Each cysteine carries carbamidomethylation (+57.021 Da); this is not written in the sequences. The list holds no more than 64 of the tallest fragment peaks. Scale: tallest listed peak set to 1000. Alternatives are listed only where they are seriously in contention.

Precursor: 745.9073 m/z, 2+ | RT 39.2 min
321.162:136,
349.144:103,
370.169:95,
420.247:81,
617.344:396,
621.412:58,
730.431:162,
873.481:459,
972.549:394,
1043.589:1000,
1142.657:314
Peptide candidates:
- GSGFVAVE[Methyl]IPFTPR (prob. 0.40)
Interpreted peaks:
1043.59 → y9
873.48 → y7
617.34 → y5
972.55 → y8
1142.66 → y10
730.43 → y6
349.14 → b4

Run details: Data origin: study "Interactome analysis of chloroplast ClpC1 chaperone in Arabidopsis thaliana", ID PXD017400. Source species: Arabidopsis thaliana. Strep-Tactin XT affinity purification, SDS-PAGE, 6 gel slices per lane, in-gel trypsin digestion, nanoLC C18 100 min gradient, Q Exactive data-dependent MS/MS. Sample details: material: rosette leaf, StrepTactin affinity eluate. Proteolysis was carried out with trypsin. Which instrument? Q Exactive.